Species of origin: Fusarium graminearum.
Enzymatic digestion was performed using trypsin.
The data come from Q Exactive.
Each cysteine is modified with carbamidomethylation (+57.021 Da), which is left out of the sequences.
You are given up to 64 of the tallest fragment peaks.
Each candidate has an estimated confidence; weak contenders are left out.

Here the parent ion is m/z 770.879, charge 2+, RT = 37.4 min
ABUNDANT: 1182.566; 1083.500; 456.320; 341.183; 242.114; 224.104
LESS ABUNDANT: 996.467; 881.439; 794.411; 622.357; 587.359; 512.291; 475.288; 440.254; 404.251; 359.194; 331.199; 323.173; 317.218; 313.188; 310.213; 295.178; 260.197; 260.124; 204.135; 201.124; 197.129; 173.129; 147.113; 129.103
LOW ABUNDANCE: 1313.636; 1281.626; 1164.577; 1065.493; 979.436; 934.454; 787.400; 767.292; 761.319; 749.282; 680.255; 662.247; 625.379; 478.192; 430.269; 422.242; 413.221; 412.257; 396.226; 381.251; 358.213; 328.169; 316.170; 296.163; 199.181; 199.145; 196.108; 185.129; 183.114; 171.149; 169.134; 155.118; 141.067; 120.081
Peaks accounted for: 147.11 is y1 | 204.14 is y2 | 317.22 is y3 | 404.25 is y4 | 475.29 is y5 | 622.36 is y6 | 794.41 is y8 | 881.44 is y9 | 996.47 is y10 | 1083.50 is y11 | 1182.57 is y12 | 1281.63 is y13 | 260.12 is b3 | 359.19 is b4 | 129.10 is y1-H2O | 979.44 is y10-NH3 | 1065.49 is y11-H2O | 141.07 is b2-H2O | 242.11 is b3-H2O | 341.18 is b4-H2O | 440.25 is b5-H2O | 331.20 is a4 | 171.15 is internal-VV-CO | 173.13 is internal-TV-CO | 183.11 is internal-TV-H2O | 199.15 is internal-VV | 201.12 is internal-TV | 120.08 is imm F
Suggested sequence: GTTVVSDSGDFASIGK
ID confidence: 0.99
Molecular formula: C65H105N17O26
Calculated monoisotopic mass: 1539.7417 Da
Explained intensity: 60%
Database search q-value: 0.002
Source protein: Transaldolase (FG08723.1, A0A098DDY0)
Protein positions: 82-97
Specificity: one end was not made by the enzyme
Order not shown by the fragments: G1-T3, G9-D10